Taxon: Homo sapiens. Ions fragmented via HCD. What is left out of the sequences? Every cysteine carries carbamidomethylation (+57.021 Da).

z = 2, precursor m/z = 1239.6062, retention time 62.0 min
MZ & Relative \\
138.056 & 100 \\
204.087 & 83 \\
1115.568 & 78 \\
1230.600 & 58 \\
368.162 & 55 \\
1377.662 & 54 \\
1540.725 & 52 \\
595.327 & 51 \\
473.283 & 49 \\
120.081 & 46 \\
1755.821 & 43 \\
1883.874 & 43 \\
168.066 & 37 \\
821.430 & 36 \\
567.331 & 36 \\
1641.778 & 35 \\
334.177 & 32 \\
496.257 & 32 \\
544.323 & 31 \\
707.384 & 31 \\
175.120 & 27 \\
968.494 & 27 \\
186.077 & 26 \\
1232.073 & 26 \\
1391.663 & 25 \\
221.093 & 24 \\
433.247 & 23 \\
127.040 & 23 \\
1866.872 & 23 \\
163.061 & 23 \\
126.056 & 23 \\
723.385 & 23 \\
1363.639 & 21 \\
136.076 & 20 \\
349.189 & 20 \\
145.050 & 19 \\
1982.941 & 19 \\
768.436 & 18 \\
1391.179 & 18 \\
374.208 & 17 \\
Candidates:
#1 KGYFVQNTYFDFFNYAGLQR (confidence 99%)
Molecular formula: C119H160N28O31 | Matched intensity: 64% | Species: Homo sapiens | Neutral mass: 2477.198 Da
Assigned peaks: 1115.568 is y_9, 1230.600 is y_10, 368.162 is int GYF, 1377.662 is y_11, 1540.725 is y_12, 595.327 is b_5, 473.283 is y_4, 120.081 is imm F, 1755.821 is y_14, 1883.874 is y_15, 821.430 is y_7, 567.331 is a_5, 1641.778 is y_13, 496.257 is b_4, 544.323 is y_5, 707.384 is y_6, 175.120 is y_1, 968.494 is y_8, 221.093 is int GY, 723.385 is b_6, 1363.639 is b_11, 136.076 is imm Y, 349.189 is b_3, 1982.941 is y_16